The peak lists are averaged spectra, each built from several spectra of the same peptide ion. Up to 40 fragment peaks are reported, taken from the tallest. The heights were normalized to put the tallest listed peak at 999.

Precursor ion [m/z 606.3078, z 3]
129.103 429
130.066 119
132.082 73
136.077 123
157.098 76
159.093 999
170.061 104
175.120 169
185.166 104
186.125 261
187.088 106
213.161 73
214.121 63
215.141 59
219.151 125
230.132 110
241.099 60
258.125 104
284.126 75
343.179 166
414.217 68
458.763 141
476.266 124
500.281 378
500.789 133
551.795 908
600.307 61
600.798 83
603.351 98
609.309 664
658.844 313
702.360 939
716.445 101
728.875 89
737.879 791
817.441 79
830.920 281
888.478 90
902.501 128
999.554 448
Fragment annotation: y1 +R (175.120) | y4 +PGF (476.266) | y8++ (458.763) | y10++ +GE (551.795) | y11++ +N(deam) (609.309) | y12++ +V (658.844) | y13++ +S (702.360) | y14++ +A (737.879) | y15++ +W (830.920) | b2 +GV (157.098) | b3 +W (343.179) | b4 +A (414.217) | y11-NH3++ (600.798) | y14-H2O++ (728.875) | a2 (129.103) | int. WA-CO (230.132) | int. WA (258.125) | immonium W (159.093)
Putative IDs:
1. GVWASVN(deam)GEGQRVPGFR, confident, 99%
Modified residues: deamidation on N7
Molecular formula: C80H121N25O24
From protein: Ribokinase (rbsK, P0A9J6)
Position in protein: 228-244
Taxon: Escherichia coli
Residues the ladder does not order: G1-V2, G8-E9, G10-V13, P14-F16

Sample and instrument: Organism: Escherichia coli. The technique used to fragment the peptides was HCD.